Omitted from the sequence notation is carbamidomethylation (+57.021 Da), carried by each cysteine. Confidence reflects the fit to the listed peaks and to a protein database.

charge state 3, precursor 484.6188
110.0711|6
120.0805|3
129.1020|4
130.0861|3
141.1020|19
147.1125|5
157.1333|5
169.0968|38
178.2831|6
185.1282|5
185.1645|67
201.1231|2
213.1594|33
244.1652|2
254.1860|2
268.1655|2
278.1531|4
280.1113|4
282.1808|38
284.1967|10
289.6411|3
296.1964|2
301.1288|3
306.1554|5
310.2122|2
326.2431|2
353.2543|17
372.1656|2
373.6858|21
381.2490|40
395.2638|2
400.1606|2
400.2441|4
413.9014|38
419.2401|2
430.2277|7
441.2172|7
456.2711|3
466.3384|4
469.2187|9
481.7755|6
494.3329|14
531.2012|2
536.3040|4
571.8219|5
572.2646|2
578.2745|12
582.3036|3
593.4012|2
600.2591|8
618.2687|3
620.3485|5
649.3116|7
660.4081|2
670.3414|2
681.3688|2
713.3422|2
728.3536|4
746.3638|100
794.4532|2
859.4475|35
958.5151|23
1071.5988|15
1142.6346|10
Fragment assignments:
y1 +K	147.1125
y2 +M	278.1531
y3 +Y	441.2172
y4 +H	578.2745
y4^2	289.6411
y5 +A	649.3116
y6 +P	746.3638
y6^2	373.6858
y7 +I	859.4475
y7^2	430.2277
y8 +V	958.5151
y9 +L	1071.5988
y9^2	536.3040
y10 +A	1142.6346
y10^2	571.8219
y11^2 +P	620.3485
y11^3	413.9014
b2 +VL	213.1594
b3 +P	310.2122
b4 +A	381.2490
b5 +L	494.3329
b6 +V	593.4012
y1-18	129.1020
y1-17	130.0861
a2	185.1645
a4	353.2543
a5	466.3384
internal-PA-28	141.1020
internal-AL-28	157.1333
internal-PA	169.0968
internal-AL	185.1282
internal-LPA	282.1808
internal-ALV	284.1967
internal-HY	301.1288
internal-PAH	306.1554
internal-LVI	326.2431
internal-AHY	372.1656
internal-LPAL	395.2638
internal-IPAH	419.2401
internal-PAHY	469.2187
internal-PAHYM	600.2591
immonium H	110.0711
Putative peptide: VLPALVIPAHYMK (0.99)
Mods: none | Calculated mass: 1450.8370 Da | Precursor mass error: -1.7 ppm | Share of listed intensity explained: 91% | Bond coverage: 11 of 12 | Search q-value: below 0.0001 | From protein: Protein FAM171A1 (FAM171A1, Q5VUB5) | Taxon: Homo sapiens | Neutral mass: 1450.835 Da | Stretches of unproven order: V1-L2

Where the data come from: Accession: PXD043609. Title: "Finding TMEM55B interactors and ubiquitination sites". The sample under study is from Homo sapiens. Enzyme: trypsin. Fragment spectra were generated by HCD and measured on Orbitrap Fusion Lumos.